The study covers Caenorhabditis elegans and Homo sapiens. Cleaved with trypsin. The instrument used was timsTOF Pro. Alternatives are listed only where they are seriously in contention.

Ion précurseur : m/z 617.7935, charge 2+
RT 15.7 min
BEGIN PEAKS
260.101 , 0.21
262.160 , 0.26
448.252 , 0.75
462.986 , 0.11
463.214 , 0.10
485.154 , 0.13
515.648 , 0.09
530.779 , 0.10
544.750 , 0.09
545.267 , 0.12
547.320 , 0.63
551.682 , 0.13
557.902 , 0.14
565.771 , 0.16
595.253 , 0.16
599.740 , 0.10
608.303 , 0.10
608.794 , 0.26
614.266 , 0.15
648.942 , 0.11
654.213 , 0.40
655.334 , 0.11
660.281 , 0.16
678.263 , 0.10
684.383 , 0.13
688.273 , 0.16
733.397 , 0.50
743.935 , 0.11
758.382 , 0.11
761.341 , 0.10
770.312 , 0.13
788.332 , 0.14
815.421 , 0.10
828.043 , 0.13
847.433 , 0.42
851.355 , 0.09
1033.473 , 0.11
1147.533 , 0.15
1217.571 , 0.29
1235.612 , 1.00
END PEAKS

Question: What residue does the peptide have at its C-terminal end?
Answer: Arginine, symbol R.

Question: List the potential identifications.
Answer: SGDQNWVSVSR 0.99

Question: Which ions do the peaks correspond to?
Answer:
- 448.252: y4
- 485.154: b5-NH3
- 547.320: y5
- 565.771: y10-NH3 2+
- 608.794: p-H2O 2+
- 688.273: b6
- 733.397: y6
- 770.312: b7-NH3
- 847.433: y7
- 1147.533: y10

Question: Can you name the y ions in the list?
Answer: y4, y5, y6, y7 and y10.

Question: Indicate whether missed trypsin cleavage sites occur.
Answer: Count: 0.